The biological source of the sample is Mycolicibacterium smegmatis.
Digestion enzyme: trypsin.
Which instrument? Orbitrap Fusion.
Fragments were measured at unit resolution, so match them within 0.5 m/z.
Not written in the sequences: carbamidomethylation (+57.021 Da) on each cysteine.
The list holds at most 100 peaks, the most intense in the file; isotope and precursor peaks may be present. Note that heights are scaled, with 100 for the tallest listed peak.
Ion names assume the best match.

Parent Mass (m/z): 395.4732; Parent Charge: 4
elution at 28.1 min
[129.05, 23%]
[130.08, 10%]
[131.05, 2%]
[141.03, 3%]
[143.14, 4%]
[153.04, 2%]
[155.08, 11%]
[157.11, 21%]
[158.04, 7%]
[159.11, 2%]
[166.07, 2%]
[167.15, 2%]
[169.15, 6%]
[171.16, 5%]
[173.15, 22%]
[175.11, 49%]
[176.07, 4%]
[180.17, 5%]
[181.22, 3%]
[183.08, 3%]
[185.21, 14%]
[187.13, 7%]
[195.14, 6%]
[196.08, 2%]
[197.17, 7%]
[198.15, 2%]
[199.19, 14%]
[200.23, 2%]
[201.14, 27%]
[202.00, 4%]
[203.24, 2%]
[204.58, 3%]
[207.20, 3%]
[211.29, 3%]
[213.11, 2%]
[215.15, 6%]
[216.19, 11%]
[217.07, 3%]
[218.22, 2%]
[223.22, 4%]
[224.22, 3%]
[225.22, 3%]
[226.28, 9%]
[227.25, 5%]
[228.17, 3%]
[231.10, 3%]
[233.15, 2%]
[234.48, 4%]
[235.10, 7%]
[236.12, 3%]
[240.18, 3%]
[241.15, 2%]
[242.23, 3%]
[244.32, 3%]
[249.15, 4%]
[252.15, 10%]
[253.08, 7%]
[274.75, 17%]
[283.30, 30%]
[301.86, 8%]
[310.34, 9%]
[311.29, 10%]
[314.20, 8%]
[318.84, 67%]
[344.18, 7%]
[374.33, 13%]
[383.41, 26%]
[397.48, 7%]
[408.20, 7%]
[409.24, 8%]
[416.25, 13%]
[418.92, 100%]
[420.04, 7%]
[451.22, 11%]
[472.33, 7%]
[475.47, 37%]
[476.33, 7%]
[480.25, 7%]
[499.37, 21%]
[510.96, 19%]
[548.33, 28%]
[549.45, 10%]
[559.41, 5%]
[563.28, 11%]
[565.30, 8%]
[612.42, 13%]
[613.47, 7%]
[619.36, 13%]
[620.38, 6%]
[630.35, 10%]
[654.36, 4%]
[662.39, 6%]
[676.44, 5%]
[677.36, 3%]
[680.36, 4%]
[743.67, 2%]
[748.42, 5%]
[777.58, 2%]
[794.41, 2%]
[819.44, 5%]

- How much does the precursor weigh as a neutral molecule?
  In daltons, 1577.864, from (m/z − 1.00728) × 4.

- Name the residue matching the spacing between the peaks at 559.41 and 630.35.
  A gap of 70.94 fits alanine (A), residue mass 71.04.

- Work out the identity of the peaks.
  175.11: y(1)+
565.30: y(4)+
283.30: y(4)++
318.84: y(5)++
383.41: y(6)++
418.92: y(7)++
475.47: y(8)++
510.96: y(9)++
216.19: b(2)+
559.41: b(5)+
630.35: b(6)+
314.20: y(2)-NH3+
451.22: y(3)-NH3+
548.33: y(4)-NH3+
619.36: y(5)-NH3+
199.19: b(2)-NH3+
612.42: b(6)-H2O+
311.29: b(3)-H2O+ or y(8)-H2O+++
549.45: y(4)-NH3+ isotope
613.47: b(6)-H2O+ isotope
620.38: y(5)-NH3+ isotope

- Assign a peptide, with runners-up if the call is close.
  SKLTEALAEAPHRR, probability 99%